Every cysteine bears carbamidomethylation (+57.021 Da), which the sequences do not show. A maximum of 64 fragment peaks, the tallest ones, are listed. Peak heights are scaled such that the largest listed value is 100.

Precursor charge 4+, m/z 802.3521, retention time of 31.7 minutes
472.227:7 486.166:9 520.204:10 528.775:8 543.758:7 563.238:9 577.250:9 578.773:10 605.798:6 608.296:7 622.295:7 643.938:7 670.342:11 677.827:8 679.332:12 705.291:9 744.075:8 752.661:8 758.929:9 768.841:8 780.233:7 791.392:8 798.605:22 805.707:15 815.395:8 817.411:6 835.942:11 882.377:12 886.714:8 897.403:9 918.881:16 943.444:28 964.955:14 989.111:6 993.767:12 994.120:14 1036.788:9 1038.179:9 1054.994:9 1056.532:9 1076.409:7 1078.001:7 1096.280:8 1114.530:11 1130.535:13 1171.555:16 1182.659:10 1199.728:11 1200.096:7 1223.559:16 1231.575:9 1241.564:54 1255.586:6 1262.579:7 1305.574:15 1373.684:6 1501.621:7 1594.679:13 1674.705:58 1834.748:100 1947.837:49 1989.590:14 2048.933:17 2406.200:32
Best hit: VEIYHEGSWGTICDDSWDLSDAHVVCR, probable, 90%
Calculated mass: 3205.3869 Da
Backbone bonds with an ion: 8 of 26
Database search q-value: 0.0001
Order not fixed by the main ion series: V1-T11, D14-S16, S20-A22, H23-R27
Fragment ions:
y8++ 472.227
y9++ 528.775
y5 670.342
b12-H2O++ 677.827
y11++ 679.332
b8-H2O 897.403
y8 943.444
y9 1056.532
y10 1171.555
b11-H2O 1241.564
y14 1674.705
y15 1834.748
y16 1947.837

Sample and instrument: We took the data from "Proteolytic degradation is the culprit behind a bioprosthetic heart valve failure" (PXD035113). Species of origin: Homo sapiens. Proteins were cut into peptides with trypsin. The data come from maXis.